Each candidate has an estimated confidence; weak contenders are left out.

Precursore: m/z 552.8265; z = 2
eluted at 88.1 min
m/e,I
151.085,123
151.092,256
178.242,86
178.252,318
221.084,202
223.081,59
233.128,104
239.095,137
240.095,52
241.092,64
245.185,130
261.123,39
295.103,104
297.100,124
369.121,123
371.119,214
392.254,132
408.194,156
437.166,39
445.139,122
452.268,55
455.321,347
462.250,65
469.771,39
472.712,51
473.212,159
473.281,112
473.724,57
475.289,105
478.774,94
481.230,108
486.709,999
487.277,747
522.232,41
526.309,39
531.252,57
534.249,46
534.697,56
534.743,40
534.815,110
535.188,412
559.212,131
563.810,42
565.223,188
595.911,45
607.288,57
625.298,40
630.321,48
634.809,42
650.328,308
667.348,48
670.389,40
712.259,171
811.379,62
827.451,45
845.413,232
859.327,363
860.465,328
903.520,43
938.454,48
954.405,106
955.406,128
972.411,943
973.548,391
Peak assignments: 245.185 -> y2 +LL, 455.321 -> y4 +PL, 462.250 -> b3 +KWF, 650.328 -> b5 +ST, 860.465 -> b7 +PL, 973.548 -> b8 +L, 487.277 -> b8++, 522.232 -> int(WFST)
Candidate: KWFSTPLLL, probable, 90%
Modifications: none
Elemental formula: C56H85N11O12
Precursor mass error: +0.5 ppm
Bonds covered: 4 of 8
Species: Homo sapiens
Residues the ladder does not order: K1-F3, S4-T5, P6-L7
Probable second peptide in the scan: SYADQM[Oxidation]FLL [z=2] - 392.254 -> y3, 437.166 -> b4, 565.223 -> b5, 667.348 -> y5, 712.259 -> b6, 859.327 -> b7, 972.411 -> b8

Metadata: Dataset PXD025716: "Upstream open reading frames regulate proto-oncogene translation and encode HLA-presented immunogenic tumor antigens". Taxon: Homo sapiens. Immunopeptidome study searching for HLA class I ligands derived from upstream open reading frames (uORFs) in malignant and benign tissues to find tumor-associated antigens. This deposit holds only benign CD34-enriched hematopoietic progenitor cells from five donors, each measured in 3 to 5 technical replicate injections. Sample conditions: material: CD34-enriched hematopoietic progenitor cells from mobilized blood; clinical group: benign (no hematological malignancy); extract: HLA class I peptides (W6/32 immunoaffinity); method: nano-LC-MS/MS, Orbitrap Fusion Lumos, CID, positive. Protease treatment was omitted before the peptides were measured. Which fragmentation method? CID.